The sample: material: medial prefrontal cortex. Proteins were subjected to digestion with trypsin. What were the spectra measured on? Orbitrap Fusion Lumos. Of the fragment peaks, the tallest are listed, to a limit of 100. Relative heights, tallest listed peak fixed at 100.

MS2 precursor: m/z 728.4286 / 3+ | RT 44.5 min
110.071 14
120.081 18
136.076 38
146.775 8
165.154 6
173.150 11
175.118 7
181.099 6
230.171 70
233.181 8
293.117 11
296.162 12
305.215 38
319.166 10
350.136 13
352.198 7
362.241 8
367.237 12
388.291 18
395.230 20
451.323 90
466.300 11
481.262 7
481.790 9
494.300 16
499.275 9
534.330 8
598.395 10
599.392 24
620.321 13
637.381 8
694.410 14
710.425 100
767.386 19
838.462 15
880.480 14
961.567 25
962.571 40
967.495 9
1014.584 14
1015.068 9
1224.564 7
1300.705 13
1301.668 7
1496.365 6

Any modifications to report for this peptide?
Yes, modified as follows: a TMTpro tag on the N-terminus, a TMTpro tag on K10 and a TMTpro tag on K11.

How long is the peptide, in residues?
Length: 11 residues.

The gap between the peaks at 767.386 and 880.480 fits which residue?
A residue mass of 113.084, that of leucine or isoleucine (L/I), matches the observed gap of 113.094.

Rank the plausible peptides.
[TMTpro]-GEEFLSAFDK[TMTpro]K[TMTpro]
Assignment confidence: near certain

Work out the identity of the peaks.
ion	m/z
y1	451.323
b1	362.241
b3	620.321
b4	767.386
b5	880.480
b6	967.495
Imm-F	120.081
cleaved tag	305.215

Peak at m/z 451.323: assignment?
It is y1 at m/z 451.323: the last residue (K), charge 1+.